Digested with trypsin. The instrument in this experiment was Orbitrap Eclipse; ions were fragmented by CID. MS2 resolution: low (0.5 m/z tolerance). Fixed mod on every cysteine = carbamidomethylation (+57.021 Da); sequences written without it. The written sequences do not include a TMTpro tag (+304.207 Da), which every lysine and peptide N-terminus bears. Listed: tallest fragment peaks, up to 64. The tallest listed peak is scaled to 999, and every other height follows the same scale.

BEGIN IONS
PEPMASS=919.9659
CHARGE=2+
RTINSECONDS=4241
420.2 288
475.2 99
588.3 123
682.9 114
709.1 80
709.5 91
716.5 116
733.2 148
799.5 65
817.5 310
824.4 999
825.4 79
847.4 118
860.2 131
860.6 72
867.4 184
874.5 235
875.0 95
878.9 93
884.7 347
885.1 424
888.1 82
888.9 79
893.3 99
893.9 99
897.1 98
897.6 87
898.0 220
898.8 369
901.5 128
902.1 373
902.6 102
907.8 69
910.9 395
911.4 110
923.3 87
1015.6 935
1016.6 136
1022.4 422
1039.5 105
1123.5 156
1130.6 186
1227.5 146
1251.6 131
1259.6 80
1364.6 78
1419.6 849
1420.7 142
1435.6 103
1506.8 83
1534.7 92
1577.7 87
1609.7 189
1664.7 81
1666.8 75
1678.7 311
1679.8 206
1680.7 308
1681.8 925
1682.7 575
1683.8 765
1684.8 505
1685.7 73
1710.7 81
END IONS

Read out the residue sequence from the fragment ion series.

The 2+ precursor ion, m/z 919.9659, has neutral mass 1837.917 Da.

The y series is read from the C-terminus and starts from water plus a proton (19.018):
y? 475.2: +456.2 = an unresolved gap
y? 588.3: +113.1 = L/I
y? 716.5: +128.2 = Q
y? 817.5: +101.0 = T
y? 1015.6: +198.1 = a gap consistent with P + T, or V + V
y? 1130.6: +115.0 = D
y? 1259.6: +129.0 = E
y? 1419.6: +160.0 = C(+57.02)
MH+ minus the last y ion: 419.3 = D with the terminal +304.21

b ladder from the N-terminus, baseline proton = 1.007:
b1 420.2: +419.2 = D with the terminal +304.21
b? 824.4: +404.2 = an unresolved gap
b? 923.3: +98.9 = V
b? 1022.4: +99.1 = V
b? 1123.5: +101.1 = T
b? 1251.6: +128.1 = Q
b? 1364.6: +113.0 = L/I
b? 1435.6: +71.0 = A
b? 1506.8: +71.2 = A
b? 1577.7: +70.9 = A
b? 1664.7: +87.0 = S
Interval from the last b ion to the full peptide (MH+ less H2O): 156.2 = R

The peptide assignment is DCEDVVTQLAAASR, for which the calculated mass is 1837.916 Da. The mass differences alone cannot distinguish L from I.

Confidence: 99%
Fragment matches: b1 at 420.2; y5 at 475.2; y6 at 588.3; y7 at 716.5; y8-18 at 799.5; y8 at 817.5; b4 at 824.4; b4+i at 825.4; parent-18^2 at 910.9; b5 at 923.3; y10 at 1015.6; y10+i at 1016.6; b6 at 1022.4; b7 at 1123.5; y11 at 1130.6; b8 at 1251.6; y12 at 1259.6; b9 at 1364.6; y13 at 1419.6; y13+i at 1420.7; b10 at 1435.6; b11 at 1506.8; b12 at 1577.7; b13 at 1664.7